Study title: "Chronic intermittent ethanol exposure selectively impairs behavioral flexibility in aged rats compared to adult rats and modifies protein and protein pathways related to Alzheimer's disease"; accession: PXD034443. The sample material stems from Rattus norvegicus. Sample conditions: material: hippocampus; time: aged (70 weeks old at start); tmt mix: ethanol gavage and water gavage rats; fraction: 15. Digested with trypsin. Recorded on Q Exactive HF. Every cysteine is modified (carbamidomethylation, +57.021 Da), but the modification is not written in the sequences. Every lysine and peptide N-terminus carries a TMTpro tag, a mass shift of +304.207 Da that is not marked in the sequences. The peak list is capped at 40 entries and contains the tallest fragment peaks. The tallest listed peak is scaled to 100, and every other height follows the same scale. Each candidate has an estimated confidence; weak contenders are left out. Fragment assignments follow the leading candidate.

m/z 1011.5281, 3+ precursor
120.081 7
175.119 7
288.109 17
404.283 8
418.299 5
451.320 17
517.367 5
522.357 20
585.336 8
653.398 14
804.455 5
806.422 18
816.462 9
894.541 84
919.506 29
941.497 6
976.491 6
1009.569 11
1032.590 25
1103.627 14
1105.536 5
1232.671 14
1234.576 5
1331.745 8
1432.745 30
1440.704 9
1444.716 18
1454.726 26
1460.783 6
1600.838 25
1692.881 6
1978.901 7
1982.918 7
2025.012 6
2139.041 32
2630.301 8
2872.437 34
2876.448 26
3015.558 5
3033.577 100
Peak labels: {"y1": 175.119, "y5": 585.336, "y8": 894.541, "y9": 1009.569, "y13": 1432.745, "b1": 404.283, "b2": 517.367, "b11": 1600.838, "b16": 2139.041}
Peptide candidates:
1. VLLSICSLLCDPNPDDPLVPEIAR and a sodium ion in place of a proton (+21.982 Da), position not fixed by the fragments	uncertain
Measured neutral mass: 3031.562 Da